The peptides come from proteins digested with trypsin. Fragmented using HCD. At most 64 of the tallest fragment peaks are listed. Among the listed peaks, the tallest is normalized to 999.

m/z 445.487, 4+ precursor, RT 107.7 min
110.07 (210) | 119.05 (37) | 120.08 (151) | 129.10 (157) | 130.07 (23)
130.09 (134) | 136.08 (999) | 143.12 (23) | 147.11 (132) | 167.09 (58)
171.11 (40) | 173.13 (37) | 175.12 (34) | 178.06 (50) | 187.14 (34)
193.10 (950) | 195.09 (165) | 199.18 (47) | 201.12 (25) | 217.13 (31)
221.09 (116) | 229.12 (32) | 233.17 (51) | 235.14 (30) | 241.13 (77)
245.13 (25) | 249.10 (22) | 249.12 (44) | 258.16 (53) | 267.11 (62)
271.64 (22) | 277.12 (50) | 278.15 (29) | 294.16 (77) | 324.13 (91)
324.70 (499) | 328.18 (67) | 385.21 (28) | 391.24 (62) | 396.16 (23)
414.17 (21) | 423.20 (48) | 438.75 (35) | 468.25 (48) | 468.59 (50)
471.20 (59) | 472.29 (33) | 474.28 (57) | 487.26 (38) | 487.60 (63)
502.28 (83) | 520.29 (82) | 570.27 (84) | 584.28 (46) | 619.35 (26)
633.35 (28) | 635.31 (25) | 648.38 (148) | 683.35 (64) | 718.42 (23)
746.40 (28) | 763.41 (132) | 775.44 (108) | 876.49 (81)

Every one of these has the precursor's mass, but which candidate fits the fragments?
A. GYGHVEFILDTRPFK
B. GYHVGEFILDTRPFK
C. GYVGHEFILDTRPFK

Candidate C: GYVGHEFILDTRPFK. Matched b and y ions by option: 10 for A, 10 for B and 12 for C.

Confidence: almost certain
Fragment ions:
110.07  immonium H
120.08  immonium F
129.10  y1-H2O
130.09  y1-NH3
136.08  immonium Y
147.11  y1
167.09  internal-GH-CO
193.10  a2
195.09  internal-GH
201.12  internal-LD-CO
217.13  internal-PF-CO
221.09  b2
229.12  internal-LD
245.13  internal-PF
249.10  internal-HE-H2O
249.12  internal-EF-CO
258.16  internal-TR
267.11  internal-HE
277.12  internal-EF
294.16  internal-VGH
324.13  internal-GHE
324.70  y5^2+
391.24  y3
396.16  internal-HEF-H2O
414.17  internal-HEF
423.20  internal-VGHE
438.75  y7^2+
468.25  y11^3+
468.59  y11^3+ isotope
471.20  internal-GHEF
487.26  y12^3+
487.60  y12^3+ isotope
502.28  internal-TRPF
520.29  y13^3+
633.35  y10^2+
648.38  y5
763.41  y6
876.49  y7